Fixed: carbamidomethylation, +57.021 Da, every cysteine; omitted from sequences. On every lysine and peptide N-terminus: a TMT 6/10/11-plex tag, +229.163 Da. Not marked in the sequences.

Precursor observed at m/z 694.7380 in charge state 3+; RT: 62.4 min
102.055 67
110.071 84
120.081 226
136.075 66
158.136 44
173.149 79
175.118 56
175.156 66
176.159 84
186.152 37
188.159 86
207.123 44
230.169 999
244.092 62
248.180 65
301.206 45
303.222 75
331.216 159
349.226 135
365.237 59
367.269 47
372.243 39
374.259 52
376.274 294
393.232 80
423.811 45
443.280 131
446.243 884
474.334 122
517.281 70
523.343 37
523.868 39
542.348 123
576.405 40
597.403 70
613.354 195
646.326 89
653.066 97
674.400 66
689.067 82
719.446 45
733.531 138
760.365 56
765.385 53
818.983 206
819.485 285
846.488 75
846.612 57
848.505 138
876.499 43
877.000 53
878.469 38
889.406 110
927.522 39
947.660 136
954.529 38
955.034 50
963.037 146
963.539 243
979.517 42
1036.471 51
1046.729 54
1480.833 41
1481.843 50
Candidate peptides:
  TN[+0.9840]AENEFVTIKK [very high, 99%]
Calculated mass: 2081.1977 Da | Error: -2.7 ppm | Neutral mass: 2081.192 Da | Residues whose order the peaks leave open: none
Interpreted peaks: 102.055 = imm. E; 120.081 = imm. F; 230.169 = cleaved tag; 244.092 = internal EN; 303.222 = a1; 331.216 = b1; 367.269 = y2++; 376.274 = y1; 423.811 = y3++; 446.243 = b2; 474.334 = y4++; 517.281 = b3; 523.868 = y5++; 597.403 = y6++; 646.326 = b4; 689.067 = p-NH3+++; 733.531 = y2; 760.365 = b5; 818.983 = y10++; 819.485 = y10++ isotope; 846.612 = y3; 876.499 = y11++; 877.000 = y11++ isotope; 889.406 = b6; 947.660 = y4; 1036.471 = b7; 1046.729 = y5

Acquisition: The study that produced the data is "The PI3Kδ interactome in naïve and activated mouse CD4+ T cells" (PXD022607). The sample analysed here came from Mus musculus. Proteins were cut into peptides with trypsin. Acquisition details: instrument Q Exactive Plus, fragmentation HCD.